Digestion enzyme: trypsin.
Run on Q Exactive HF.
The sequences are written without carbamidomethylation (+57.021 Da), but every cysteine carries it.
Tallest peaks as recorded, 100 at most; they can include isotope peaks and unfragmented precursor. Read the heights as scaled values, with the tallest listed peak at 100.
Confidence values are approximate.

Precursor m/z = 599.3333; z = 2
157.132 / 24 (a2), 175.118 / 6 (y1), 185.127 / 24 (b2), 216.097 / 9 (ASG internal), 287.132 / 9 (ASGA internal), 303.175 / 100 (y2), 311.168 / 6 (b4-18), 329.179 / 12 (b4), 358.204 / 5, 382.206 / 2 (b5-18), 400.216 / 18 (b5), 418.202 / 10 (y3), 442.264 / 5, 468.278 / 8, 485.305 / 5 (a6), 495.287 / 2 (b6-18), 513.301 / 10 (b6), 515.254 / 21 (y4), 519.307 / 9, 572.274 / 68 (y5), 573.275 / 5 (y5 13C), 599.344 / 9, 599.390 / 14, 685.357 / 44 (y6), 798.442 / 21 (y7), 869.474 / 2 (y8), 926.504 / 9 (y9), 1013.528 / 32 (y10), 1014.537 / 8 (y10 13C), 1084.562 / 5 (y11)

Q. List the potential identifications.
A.
1) IASGALLGPDQR, probability 99%

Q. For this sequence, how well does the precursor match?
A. Error in ppm: +0.6 (calculated m/z 599.3329).

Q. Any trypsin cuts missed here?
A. No site was missed.

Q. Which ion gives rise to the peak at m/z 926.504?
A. The ion at m/z 926.504 is y9, corresponding to the last 9 residues (GALLGPDQR), charge 1+.

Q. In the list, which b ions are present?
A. b2, b4, b5 and b6.